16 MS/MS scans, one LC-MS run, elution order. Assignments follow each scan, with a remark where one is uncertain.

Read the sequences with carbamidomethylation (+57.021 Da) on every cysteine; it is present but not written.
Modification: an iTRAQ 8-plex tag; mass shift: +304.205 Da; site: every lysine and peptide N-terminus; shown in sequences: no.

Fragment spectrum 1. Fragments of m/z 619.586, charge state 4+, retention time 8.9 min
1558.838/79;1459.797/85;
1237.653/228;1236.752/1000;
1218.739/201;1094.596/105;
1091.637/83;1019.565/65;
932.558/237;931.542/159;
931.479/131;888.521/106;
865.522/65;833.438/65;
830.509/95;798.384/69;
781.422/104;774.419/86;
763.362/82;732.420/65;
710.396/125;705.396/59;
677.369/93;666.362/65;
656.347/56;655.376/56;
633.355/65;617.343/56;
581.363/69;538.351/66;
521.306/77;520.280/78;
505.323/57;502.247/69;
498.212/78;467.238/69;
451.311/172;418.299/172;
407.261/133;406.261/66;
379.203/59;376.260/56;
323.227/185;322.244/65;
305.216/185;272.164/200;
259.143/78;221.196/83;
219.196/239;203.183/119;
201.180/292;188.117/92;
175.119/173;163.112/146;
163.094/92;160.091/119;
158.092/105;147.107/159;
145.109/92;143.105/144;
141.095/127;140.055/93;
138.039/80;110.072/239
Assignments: 175.119 -> y1, 781.422 -> y13(2+), 418.299 -> b1, 505.323 -> b2, 666.362 -> b9(2+), 1459.797 -> b10, 1094.596 -> b17(2+), 158.092 -> y1-NH3
Candidate: LSTPNPRFNQLSTQTTPIR
Estimated confidence: 60%
Also possible: something else (40%)

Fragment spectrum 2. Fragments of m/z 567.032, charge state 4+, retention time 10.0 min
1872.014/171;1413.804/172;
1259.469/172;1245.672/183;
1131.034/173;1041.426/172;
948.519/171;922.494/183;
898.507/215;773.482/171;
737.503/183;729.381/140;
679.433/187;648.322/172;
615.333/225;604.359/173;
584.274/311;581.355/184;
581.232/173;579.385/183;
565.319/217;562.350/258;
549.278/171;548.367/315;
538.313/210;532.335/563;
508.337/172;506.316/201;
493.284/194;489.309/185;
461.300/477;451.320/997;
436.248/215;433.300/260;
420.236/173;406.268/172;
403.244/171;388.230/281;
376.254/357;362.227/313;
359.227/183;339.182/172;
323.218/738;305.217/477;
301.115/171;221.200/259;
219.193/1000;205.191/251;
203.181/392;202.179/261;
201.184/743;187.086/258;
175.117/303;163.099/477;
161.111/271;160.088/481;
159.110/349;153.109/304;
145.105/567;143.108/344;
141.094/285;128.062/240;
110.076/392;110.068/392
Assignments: none
Candidate: no confident match

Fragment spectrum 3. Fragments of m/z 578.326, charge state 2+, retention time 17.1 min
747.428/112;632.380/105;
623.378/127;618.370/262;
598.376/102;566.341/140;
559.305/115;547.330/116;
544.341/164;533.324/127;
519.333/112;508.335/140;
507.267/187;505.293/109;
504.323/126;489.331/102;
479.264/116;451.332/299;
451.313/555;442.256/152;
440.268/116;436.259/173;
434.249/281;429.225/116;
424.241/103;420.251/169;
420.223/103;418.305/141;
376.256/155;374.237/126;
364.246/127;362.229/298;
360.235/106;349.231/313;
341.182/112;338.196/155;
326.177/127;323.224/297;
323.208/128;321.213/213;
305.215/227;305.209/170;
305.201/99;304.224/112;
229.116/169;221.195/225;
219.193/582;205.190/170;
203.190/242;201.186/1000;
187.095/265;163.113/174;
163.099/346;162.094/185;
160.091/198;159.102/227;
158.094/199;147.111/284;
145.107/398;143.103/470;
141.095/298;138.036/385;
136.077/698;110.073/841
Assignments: none
Candidate: unassigned

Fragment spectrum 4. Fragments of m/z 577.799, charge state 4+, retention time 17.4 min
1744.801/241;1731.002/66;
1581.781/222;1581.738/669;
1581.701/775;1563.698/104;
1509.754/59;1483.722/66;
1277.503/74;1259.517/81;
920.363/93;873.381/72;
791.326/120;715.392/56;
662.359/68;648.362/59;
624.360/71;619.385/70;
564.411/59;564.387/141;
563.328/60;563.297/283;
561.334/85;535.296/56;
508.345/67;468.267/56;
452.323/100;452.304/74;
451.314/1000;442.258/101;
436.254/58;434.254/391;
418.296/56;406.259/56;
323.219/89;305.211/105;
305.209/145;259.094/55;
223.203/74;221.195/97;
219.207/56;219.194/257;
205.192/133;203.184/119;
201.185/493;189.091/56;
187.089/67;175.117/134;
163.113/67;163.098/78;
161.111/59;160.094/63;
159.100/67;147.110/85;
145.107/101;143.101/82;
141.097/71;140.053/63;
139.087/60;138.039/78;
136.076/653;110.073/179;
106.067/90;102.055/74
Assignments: none
Candidate: no peptide assigned

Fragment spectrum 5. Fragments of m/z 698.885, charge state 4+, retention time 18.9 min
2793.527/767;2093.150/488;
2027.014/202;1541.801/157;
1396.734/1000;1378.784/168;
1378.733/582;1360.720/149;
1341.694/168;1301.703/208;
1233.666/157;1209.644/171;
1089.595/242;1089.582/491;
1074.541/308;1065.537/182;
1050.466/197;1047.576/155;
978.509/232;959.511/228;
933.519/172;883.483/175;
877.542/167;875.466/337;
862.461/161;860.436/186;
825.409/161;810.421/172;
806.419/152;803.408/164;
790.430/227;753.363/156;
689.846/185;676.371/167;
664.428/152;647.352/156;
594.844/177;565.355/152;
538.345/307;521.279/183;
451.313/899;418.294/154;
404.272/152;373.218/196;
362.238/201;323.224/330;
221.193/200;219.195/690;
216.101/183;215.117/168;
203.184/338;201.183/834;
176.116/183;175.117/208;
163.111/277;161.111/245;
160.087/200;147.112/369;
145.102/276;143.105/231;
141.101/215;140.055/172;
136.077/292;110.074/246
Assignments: none
Candidate: unidentified

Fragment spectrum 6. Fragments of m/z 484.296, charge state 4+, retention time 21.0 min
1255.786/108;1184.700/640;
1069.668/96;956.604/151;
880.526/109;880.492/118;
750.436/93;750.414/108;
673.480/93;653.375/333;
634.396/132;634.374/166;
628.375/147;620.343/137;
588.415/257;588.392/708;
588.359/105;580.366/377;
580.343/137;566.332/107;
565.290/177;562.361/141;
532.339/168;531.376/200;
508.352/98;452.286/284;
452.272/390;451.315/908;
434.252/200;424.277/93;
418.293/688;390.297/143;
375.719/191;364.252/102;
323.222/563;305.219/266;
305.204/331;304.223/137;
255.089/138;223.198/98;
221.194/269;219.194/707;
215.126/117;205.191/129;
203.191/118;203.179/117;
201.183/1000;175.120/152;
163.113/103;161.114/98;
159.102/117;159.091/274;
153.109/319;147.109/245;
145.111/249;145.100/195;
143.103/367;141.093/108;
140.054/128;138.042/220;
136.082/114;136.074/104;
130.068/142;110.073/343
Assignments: none
Candidate: not identified

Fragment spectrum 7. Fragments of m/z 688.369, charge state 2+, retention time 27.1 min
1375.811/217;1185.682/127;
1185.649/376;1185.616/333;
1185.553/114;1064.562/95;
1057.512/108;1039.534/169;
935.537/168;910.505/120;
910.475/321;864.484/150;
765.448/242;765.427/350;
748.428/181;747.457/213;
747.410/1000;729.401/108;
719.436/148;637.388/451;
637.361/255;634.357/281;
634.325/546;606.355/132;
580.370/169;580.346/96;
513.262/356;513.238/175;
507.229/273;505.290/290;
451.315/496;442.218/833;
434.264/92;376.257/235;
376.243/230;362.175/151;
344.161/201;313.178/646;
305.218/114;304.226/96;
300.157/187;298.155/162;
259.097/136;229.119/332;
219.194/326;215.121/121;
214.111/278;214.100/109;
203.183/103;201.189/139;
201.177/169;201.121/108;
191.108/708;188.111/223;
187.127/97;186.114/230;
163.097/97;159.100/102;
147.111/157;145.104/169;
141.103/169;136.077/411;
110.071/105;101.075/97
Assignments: none
Candidate: not identified

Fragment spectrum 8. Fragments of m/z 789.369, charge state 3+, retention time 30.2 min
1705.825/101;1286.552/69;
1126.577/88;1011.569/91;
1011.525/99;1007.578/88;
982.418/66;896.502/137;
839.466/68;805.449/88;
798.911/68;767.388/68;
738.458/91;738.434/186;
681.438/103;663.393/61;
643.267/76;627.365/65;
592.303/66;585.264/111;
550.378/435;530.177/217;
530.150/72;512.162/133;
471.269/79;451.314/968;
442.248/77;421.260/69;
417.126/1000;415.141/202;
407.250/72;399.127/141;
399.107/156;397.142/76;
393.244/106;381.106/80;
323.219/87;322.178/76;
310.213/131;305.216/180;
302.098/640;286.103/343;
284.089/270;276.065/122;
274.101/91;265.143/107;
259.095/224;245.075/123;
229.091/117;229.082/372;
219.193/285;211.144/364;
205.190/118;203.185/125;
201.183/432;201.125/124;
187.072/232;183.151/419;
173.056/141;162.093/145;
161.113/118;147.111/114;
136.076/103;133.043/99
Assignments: none
Candidate: unassigned

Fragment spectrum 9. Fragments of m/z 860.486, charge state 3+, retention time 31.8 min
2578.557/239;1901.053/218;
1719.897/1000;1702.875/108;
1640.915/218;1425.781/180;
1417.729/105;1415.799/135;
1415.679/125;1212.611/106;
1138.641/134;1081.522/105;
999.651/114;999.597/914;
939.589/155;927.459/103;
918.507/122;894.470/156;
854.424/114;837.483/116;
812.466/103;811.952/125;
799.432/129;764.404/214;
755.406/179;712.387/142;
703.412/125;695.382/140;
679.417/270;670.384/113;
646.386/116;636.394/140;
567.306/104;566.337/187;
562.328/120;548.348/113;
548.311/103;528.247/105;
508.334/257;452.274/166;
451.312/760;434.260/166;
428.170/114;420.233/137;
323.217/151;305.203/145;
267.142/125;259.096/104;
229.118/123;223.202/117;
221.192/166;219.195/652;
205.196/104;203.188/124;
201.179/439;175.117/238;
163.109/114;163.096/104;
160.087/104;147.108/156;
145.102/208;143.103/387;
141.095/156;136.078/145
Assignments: 451.312 -> y1, 566.337 -> y2, 679.417 -> y3, 939.589 -> y5, 452.274 -> b1, 999.597 -> b3, 670.384 -> b6(2+), 764.404 -> b8(2+), 1640.915 -> b9, 894.470 -> b10(2+), 1901.053 -> b11, 755.406 -> b8-H2O(2+), 811.952 -> b9-H2O(2+), 428.170 -> int. PENS
Candidate: FKDPENSTLFILDK
Estimated confidence: 99%
Backbone bonds with an ion: 9 of 13

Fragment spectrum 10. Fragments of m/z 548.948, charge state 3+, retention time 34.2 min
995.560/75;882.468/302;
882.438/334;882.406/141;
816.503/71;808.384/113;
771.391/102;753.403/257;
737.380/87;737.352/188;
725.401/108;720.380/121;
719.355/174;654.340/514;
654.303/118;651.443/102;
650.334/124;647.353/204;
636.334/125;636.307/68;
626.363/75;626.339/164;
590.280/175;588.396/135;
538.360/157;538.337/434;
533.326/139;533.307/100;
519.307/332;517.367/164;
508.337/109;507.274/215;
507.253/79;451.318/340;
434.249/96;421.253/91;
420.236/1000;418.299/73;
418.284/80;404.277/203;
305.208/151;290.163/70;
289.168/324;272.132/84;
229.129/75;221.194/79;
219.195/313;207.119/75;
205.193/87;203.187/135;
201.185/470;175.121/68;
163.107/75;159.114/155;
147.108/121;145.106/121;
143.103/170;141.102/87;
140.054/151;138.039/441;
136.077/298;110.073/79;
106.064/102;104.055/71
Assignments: 175.121 -> y1, 289.168 -> y2, 590.280 -> y5, 737.352 -> y6, 808.384 -> y7, 420.236 -> b1, 519.307 -> b2, 737.380 -> b4, 272.132 -> y2-NH3, 719.355 -> y6-H2O, 104.055 -> M immonium
Candidate: DVMSVAFSVDNR selected as M+1
Estimated confidence: 85%
Also possible: something else (15%)
Backbone bonds with an ion: 8 of 11

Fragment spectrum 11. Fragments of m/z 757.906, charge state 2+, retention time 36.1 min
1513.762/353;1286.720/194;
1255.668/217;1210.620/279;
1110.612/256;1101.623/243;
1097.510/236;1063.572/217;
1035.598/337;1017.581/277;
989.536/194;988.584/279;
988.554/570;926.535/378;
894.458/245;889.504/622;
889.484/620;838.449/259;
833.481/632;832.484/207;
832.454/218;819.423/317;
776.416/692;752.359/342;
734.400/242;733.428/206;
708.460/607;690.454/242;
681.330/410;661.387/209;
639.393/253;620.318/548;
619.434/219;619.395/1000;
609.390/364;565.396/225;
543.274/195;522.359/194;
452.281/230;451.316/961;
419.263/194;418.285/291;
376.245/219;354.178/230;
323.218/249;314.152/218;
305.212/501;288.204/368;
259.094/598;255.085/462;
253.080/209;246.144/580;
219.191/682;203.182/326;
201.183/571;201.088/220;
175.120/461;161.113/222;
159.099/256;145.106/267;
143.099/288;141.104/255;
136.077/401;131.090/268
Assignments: 175.120 -> y1, 288.204 -> y2, 1097.510 -> y9, 733.428 -> b4, 305.212 -> intact tag
Candidate: LLSDEMFSIR
Estimated confidence: 50%
Also possible: something else (50%)

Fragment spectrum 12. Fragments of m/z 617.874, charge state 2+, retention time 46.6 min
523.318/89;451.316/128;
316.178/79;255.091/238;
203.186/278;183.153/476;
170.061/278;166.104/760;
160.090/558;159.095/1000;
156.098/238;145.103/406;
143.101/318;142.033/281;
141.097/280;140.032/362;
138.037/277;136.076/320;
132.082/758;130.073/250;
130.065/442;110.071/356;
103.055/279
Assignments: none
Candidate: no reliable match

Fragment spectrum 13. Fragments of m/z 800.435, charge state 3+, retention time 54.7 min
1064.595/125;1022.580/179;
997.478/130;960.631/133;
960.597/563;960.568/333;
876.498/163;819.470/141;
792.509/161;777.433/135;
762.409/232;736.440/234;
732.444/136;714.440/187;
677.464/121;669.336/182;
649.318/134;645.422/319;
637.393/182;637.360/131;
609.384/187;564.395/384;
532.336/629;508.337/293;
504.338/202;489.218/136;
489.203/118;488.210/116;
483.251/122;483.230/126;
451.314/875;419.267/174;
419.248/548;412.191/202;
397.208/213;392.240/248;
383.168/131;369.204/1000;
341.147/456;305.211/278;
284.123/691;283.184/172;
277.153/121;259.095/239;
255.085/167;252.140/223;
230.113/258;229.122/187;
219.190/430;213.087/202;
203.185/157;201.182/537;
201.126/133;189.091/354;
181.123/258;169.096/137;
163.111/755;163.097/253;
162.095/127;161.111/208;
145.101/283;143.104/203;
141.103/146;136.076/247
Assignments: none
Candidate: not identified

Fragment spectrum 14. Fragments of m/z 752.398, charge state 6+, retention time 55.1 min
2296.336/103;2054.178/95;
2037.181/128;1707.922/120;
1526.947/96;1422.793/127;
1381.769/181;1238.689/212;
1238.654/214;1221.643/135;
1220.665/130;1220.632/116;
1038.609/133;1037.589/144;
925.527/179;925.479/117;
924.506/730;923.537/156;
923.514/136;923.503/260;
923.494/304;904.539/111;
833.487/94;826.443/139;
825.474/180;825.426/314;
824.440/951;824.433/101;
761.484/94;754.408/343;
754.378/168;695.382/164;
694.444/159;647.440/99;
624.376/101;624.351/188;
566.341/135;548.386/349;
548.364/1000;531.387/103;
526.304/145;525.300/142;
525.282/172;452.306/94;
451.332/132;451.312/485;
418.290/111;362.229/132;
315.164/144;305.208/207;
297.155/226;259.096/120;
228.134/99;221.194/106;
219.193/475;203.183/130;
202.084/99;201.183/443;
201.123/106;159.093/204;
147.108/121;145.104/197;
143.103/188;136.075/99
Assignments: 451.312 -> y1, 566.341 -> y2, 695.382 -> y3, 1526.947 -> b5, 2296.336 -> b12, 824.440 -> y4-H2O, 825.426 -> y4-NH3, 2037.181 -> b10-H2O, 159.093 -> W immonium, 305.208 -> intact tag
Candidate: KKIEDAIEQSIQWLDSNQLAEADEFEDK
Estimated confidence: 60%
Also possible: something else (40%)

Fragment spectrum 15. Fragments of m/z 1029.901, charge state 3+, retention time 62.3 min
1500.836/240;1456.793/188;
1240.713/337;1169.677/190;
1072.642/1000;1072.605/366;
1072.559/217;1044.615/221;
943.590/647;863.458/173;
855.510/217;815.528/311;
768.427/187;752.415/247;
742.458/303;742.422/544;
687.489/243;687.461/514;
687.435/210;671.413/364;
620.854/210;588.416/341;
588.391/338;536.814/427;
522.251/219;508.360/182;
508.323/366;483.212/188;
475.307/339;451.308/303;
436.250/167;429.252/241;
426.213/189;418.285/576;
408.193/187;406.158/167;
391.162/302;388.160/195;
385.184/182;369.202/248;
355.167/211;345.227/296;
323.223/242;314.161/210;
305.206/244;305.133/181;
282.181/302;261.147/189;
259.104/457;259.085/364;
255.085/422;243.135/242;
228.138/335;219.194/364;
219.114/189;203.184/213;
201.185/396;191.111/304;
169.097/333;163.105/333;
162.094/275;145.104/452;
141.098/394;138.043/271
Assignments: 451.308 -> y1, 671.413 -> y3, 742.422 -> y4, 855.510 -> y5, 475.307 -> b2, 588.391 -> b3, 687.461 -> b4, 815.528 -> b5, 943.590 -> b6, 1072.642 -> b7, 1169.677 -> b8, 1240.713 -> b9, 1500.836 -> b11, 282.181 -> int. PAL, 391.162 -> int. FEN
Candidate: IGLVQQEPALFAASIFENIAYGK
Estimated confidence: 90%
Backbone bonds with an ion: 13 of 22

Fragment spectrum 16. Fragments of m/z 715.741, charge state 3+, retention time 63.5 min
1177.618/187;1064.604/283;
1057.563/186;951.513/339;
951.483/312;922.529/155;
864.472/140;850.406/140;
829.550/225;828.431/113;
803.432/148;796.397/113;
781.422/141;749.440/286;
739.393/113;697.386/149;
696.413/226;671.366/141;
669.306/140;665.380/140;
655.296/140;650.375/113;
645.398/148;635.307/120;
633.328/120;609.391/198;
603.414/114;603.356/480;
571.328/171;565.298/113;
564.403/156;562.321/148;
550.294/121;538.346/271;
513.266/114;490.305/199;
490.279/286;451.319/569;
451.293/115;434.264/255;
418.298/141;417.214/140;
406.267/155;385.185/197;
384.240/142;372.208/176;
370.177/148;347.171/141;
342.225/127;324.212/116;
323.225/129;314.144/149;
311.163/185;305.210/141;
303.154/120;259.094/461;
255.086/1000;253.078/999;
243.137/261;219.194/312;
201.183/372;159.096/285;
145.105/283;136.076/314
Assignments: none
Candidate: unassigned

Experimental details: Sample origin: Arachis hypogaea. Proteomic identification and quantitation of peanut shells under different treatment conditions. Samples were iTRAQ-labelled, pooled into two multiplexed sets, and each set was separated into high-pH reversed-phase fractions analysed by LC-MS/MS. Sample details: run type: fraction series; material: shell; extract: high-pH reversed-phase peptide fraction; itraq channels: mixed treatment conditions. Digestion enzyme: trypsin. Instrument of acquisition: TripleTOF 5600.